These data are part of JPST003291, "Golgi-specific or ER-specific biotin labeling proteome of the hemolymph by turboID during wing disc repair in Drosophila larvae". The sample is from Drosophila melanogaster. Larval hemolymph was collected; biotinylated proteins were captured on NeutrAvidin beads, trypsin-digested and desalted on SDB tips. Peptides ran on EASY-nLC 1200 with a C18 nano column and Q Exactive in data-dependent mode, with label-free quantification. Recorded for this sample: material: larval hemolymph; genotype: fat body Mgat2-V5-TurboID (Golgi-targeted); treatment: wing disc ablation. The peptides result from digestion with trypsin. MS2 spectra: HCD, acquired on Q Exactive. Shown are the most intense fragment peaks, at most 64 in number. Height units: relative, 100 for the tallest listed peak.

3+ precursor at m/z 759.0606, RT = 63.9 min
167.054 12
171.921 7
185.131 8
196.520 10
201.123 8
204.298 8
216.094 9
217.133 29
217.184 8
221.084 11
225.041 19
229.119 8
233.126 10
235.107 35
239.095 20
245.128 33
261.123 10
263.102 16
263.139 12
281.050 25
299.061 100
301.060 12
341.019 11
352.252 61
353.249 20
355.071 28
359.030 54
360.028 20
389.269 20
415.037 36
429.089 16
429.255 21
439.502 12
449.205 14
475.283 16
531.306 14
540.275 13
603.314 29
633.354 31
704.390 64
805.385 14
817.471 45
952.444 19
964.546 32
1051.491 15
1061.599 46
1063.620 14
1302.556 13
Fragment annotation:
m/z 475.283: y4
m/z 633.354: y6
m/z 704.390: y7
m/z 817.471: y8
m/z 964.546: y9
m/z 1061.599: y10
m/z 531.306: y10 2+
m/z 263.102: b2
m/z 603.314: b5
m/z 805.385: b7
m/z 952.444: b8
m/z 1051.491: b9
m/z 235.107: a2
m/z 449.205: internal DSFV
Peptide matches:
  N[Deamidated]FVQIDSFVYPFIAGTNTIK (0.95)
Molecular formula: C108H159N23O31
Theoretical neutral mass: 2274.1572 Da
Error: +1.2 ppm
Bond coverage: 11 of 19
Protein match: Larval serum protein 1 gamma chain (Lsp1gamma, P11997)
Protein's organism: Drosophila melanogaster
Neutral mass: 2274.160 Da
Residues the ladder does not order: N1-F2, V3-I5, D6-S7, G15-T16, N17-K20